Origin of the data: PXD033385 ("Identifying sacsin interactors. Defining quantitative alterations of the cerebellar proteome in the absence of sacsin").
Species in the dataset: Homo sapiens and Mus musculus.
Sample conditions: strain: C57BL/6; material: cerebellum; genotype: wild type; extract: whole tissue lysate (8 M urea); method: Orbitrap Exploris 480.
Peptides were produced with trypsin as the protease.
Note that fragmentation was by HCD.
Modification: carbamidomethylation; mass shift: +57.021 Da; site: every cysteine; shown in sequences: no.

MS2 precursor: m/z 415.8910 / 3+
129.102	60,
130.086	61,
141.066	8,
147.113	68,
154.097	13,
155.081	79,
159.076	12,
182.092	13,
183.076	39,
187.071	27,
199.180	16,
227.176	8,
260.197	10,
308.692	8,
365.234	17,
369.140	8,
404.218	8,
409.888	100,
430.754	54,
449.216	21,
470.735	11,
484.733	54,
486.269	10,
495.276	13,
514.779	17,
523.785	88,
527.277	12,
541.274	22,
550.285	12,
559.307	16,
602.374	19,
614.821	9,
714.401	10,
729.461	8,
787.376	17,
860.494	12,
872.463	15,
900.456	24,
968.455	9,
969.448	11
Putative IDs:
1. QAGEMIREALK (confidence 0.99)
PTMs: none; Calculated monoisotopic mass: 1244.6547 Da; Error: -2.8 ppm; Matched intensity: 76%; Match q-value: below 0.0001; Source protein: Inositol monophosphatase 1 (Impa1, O55023); Protein's organism: Mus musculus; Measured neutral mass: 1244.651 Da
Peak labels: y1 (147.11), y2 (260.20), y5++ (308.69), y6 (729.46), y6++ (365.23), y7 (860.49), y7++ (430.75), y8++ (495.28), y9++ (523.79), y10++ (559.31), b10++ (550.29), y1-H2O (129.10), y1-NH3 (130.09), y8-H2O++ (486.27), y9-H2O++ (514.78), b2-H2O (182.09), b2-NH3 (183.08), b4-NH3 (369.14), b8-H2O++ (449.22), b9-H2O (968.46), b9-NH3 (969.45), b9-H2O++ (484.73), b10-H2O++ (541.27), precursor-H2O+++ (409.89), GE-CO internal (159.08), GE internal (187.07)